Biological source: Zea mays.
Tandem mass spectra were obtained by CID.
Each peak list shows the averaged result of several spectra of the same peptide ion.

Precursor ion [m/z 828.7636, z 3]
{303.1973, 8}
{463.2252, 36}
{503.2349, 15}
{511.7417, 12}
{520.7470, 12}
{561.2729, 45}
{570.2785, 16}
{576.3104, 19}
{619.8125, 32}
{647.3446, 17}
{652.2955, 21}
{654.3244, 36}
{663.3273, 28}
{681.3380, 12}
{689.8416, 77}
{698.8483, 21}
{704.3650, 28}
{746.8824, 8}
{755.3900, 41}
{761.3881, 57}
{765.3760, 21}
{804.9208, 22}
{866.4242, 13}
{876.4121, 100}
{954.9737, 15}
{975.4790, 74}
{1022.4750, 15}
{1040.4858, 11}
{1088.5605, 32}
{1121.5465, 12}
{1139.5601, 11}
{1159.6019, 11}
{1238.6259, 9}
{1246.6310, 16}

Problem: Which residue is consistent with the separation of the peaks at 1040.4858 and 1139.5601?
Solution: That is a gap of 99.0743, so it matches valine (V) (residue mass 99.0684).

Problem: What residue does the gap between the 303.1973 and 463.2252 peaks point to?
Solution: Taking the difference yields 160.0279, in agreement with cysteine (C) with carbamidomethylation, residue mass 160.0306.

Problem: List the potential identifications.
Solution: THNAEVLTSSVVSALVDGGAIC[Carbamidomethyl]VGK
Chance of being right: 99%

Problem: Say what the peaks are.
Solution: 303.1973 (y3+), 463.2252 (y4+), 576.3104 (y5+), 647.3446 (y6+), 704.3650 (y7+), 761.3881 (y8+), 876.4121 (y9+), 975.4790 (y10+), 1088.5605 (y11+), 1159.6019 (y12+), 1246.6310 (y13+), 652.2955 (b6+), 765.3760 (b7+), 866.4242 (b8+), 1040.4858 (b10+), 520.7470 (b10++), 1139.5601 (b11+), 570.2785 (b11++), 1238.6259 (b12+), 619.8125 (b12++), 663.3273 (b13++), 698.8483 (b14++), 755.3900 (b15++), 804.9208 (b16++), 954.9737 (b20++), 1022.4750 (b10-H2O+), 511.7417 (b10-H2O++), 1121.5465 (b11-H2O+), 561.2729 (b11-H2O++), 654.3244 (b13-H2O++), 689.8416 (b14-H2O++), 746.8824 (b15-NH3++)

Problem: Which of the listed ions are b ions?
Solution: b6, b7, b8, b10, b11, b12, b13, b14, b15, b16 and b20.